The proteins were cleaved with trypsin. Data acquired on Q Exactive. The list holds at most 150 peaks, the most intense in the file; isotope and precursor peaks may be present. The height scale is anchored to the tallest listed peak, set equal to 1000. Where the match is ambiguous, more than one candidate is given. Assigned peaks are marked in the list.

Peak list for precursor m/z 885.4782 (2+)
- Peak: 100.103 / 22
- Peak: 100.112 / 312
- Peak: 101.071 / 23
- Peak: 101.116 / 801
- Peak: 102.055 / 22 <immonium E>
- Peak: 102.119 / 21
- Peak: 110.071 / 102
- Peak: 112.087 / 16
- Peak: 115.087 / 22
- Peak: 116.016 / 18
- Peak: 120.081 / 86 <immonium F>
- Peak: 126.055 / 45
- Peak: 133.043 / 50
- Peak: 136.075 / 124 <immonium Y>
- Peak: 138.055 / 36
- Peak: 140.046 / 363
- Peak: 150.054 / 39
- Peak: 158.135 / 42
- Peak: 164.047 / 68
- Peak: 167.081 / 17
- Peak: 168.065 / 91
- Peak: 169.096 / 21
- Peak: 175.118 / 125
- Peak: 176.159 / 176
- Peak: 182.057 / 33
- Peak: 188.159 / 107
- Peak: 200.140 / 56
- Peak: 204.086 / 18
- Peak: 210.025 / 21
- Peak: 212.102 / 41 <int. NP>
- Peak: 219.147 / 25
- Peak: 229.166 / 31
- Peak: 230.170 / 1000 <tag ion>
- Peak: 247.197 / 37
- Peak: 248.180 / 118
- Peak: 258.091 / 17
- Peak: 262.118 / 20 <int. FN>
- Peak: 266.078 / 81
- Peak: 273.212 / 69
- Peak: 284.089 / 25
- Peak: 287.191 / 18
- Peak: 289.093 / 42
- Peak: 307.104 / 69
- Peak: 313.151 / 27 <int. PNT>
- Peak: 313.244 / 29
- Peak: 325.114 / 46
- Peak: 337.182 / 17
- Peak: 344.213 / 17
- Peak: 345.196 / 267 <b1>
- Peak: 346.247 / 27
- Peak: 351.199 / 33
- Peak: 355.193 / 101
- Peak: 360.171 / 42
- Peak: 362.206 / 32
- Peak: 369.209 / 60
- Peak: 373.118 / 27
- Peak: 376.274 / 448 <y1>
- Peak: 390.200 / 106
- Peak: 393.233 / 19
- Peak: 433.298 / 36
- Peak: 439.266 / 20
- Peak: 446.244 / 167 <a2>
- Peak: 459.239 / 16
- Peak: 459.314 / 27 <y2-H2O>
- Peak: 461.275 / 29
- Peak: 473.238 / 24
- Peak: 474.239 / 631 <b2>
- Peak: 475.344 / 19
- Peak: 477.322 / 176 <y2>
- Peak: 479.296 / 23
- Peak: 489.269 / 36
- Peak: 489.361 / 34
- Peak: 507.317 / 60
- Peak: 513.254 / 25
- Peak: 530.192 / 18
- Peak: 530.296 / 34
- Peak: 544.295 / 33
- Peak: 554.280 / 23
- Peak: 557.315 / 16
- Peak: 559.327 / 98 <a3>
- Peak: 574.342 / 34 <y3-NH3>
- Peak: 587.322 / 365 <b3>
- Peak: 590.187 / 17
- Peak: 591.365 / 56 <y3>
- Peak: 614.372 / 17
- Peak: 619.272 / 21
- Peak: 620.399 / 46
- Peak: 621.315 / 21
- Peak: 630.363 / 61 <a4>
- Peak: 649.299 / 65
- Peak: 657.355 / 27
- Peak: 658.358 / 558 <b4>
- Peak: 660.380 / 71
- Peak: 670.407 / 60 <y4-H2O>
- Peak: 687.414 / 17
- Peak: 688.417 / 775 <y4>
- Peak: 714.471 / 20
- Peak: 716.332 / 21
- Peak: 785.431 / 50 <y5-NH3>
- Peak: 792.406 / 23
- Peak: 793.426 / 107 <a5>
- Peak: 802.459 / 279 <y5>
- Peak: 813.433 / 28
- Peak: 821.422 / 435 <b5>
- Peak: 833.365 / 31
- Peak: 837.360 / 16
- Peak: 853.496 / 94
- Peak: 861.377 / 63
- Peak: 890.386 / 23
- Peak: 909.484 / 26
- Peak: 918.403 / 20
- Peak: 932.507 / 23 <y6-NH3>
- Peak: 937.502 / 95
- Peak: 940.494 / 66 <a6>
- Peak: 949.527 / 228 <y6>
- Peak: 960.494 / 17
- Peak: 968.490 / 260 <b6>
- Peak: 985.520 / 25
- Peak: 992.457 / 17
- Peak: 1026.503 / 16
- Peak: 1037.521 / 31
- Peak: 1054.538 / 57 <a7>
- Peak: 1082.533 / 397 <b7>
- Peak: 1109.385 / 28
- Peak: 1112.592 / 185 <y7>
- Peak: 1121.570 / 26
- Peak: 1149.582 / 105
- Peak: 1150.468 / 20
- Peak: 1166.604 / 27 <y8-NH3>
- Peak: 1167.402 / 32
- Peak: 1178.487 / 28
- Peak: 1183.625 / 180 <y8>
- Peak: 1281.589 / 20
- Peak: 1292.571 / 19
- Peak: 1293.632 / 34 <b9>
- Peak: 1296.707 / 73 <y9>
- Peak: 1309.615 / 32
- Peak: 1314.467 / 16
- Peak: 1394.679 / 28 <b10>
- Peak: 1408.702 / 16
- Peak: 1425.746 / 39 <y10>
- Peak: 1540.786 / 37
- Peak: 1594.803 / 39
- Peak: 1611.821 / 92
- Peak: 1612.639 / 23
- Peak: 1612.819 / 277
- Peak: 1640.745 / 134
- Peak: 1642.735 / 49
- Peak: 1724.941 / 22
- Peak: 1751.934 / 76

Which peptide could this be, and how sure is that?
(tmt)-DEIAYFNPNTK(tmt)
Reliability: 0.99

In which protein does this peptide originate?
Phosphoinositide phospholipase C (NEMVEDRAFT_v1g89019, A7RPQ0), residues 609 to 619.